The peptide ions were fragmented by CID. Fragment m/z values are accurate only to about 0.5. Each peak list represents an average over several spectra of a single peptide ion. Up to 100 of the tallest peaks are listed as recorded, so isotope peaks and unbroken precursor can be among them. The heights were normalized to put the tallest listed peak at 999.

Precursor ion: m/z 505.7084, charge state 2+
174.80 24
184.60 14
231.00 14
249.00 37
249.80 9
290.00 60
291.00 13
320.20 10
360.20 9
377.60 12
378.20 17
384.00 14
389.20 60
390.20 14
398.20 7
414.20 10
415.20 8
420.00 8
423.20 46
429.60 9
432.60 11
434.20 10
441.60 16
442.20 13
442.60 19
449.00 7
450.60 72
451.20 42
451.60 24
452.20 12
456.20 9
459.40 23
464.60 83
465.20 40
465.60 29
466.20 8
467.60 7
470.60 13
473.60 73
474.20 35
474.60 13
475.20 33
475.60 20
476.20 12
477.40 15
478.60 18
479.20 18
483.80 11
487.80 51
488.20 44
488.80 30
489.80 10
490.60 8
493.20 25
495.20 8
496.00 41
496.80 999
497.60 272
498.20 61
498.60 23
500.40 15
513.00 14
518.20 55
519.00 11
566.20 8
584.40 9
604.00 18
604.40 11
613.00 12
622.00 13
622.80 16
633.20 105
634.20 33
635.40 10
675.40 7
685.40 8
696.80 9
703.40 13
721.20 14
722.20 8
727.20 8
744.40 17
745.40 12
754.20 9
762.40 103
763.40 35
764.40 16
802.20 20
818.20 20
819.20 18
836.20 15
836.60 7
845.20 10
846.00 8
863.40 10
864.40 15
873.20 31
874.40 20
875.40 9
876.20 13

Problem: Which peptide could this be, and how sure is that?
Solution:
- M(ox)TEDEVDR	99%

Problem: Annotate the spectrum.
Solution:
m/z 249.00: b2
m/z 290.00: y2
m/z 389.20: y3
m/z 390.20: y3 13C
m/z 465.20: a4
m/z 493.20: b4
m/z 496.80: parent-H2O++
m/z 518.20: y4
m/z 633.20: y5
m/z 634.20: y5 13C
m/z 762.40: y6
m/z 763.40: y6 13C
m/z 818.20: b7-H2O

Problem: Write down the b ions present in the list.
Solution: b2 and b4.

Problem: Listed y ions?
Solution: y2, y3, y4, y5 and y6.